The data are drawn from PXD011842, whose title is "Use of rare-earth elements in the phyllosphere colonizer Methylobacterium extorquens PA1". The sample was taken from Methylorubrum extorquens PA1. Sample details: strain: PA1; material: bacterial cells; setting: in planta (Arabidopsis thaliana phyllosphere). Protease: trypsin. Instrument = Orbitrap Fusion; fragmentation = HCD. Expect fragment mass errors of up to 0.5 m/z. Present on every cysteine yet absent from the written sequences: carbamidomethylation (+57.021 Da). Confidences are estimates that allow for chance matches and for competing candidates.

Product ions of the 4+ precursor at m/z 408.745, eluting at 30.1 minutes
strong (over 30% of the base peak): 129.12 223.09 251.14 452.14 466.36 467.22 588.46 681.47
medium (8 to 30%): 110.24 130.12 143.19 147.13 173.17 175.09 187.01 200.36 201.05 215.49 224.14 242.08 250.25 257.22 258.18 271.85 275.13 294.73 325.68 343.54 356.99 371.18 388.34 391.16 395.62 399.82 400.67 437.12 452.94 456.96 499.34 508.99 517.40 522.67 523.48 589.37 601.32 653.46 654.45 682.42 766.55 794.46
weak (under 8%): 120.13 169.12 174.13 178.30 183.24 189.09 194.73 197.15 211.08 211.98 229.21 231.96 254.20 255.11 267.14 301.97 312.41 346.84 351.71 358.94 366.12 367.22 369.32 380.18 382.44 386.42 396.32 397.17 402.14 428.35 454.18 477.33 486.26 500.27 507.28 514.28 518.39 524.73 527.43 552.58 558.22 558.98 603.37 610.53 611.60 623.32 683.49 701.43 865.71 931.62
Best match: HIGEGRPALIAEIKK 99%
Modified residues: none | Matched intensity: 36% | Backbone bonds with an ion: 8 of 14 | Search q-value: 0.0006 | Taxon: Methylorubrum extorquens | Precursor neutral mass: 1630.951 Da | Order taken from the database: H1-I2, G3-R6, P7-L9
Ion assignments:
* 147.13 = y1 +K
* 275.13 = y2 +K
* 388.34 = y3 +I
* 517.40 = y4 +E
* 588.46 = y5 +A
* 294.73 = y5++
* 701.43 = y6 +I
* 251.14 = b2 +HI
* 325.68 = b6++
* 931.62 = b9 +PAL
* 466.36 = b9++
* 129.12 = y1-H2O
* 257.22 = y2-H2O
* 223.09 = a2
* 499.34 = y4-H2O or y14+++
* 518.39 = y4 13C
* 589.37 = y5 13C